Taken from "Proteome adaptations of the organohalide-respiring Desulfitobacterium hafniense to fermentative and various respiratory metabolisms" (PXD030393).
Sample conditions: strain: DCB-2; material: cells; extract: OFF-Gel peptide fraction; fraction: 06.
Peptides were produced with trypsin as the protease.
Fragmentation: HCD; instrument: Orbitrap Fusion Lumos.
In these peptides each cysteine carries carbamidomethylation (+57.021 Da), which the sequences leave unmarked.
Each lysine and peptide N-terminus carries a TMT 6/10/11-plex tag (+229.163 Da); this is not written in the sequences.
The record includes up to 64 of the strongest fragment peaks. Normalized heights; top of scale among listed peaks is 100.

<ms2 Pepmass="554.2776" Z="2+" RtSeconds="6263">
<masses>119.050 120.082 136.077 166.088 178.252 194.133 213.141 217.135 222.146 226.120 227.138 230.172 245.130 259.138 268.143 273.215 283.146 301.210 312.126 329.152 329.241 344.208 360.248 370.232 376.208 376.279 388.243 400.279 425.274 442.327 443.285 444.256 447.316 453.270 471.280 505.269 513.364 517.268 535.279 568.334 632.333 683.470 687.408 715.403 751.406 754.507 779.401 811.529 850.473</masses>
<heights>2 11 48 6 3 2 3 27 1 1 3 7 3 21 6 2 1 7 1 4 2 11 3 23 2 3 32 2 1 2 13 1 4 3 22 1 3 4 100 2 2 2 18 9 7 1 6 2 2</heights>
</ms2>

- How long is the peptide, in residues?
  7 amino acid residues.

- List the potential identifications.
  ASM(ox)PFYF, probability 99%

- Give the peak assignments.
  166.088	y1
329.152	y2
301.210	b1
388.243	b2
535.279	b3
632.333	b4
779.401	b5
370.232	b2-H2O
471.280	b3-CH4SO
517.268	b3-H2O
568.334	b4-CH4SO
715.403	b5-CH4SO
273.215	a1
360.248	a2
751.406	a5
217.135	internal PF-CO
245.130	internal PF
120.082	F immonium
136.077	Y immonium
230.172	whole tag

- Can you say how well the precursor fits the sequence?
  Theoretical m/z 554.2728; mass error +8.7 ppm.

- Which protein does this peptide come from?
  Multifunctional fusion protein (secD, B8FQU8), residues 433 to 439.

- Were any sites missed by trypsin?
  Missed sites: 0.